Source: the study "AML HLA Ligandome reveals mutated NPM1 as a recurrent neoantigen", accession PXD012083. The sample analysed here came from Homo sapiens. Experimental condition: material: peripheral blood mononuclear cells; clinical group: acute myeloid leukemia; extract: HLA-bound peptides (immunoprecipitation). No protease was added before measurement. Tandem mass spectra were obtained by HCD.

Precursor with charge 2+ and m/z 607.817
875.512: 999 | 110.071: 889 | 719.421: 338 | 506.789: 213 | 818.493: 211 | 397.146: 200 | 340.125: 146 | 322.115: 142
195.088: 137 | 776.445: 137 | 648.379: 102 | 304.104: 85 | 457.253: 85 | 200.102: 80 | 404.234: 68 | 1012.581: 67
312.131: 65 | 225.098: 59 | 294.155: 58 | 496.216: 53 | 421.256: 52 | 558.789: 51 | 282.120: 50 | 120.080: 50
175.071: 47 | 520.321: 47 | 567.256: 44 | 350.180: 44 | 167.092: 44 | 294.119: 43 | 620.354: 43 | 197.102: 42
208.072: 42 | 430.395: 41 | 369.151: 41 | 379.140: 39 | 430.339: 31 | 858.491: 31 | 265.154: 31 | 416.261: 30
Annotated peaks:
y8 875.512
imm. H 110.071
y6 719.421
y9++ 506.789
y7 818.493
b4 397.146
b3 340.125
b3-H2O 322.115
internal HG 195.088
y5 648.379
internal AQ 200.102
y3-NH3 404.234
y9 1012.581
a3 312.131
internal SH 225.098
internal HGV 294.155
b5 496.216
y3 421.256
internal SHG 282.120
imm. F 120.080
a2 175.071
y4 520.321
b6 567.256
internal HG-CO 167.092
internal SH-CO 197.102
a4 369.151
b4-H2O 379.140
y8-NH3 858.491
y2 265.154
Rank 1: DSHGVAQVRFV
Reliability: high
Not ruled out: none
Modifications: none; Molecular formula: C53H83N17O16; Calculated monoisotopic mass: 1213.6204 Da; Share of listed intensity explained: 87%; Cleavages seen: 8 of 10; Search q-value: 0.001; Source protein: Small ribosomal subunit protein uS15 (RPS13, P62277); Residues: 56-66; Protein's organism: Homo sapiens; Precursor neutral mass: 1213.619 Da; Residues whose order the peaks leave open: D1-S2, F10-V11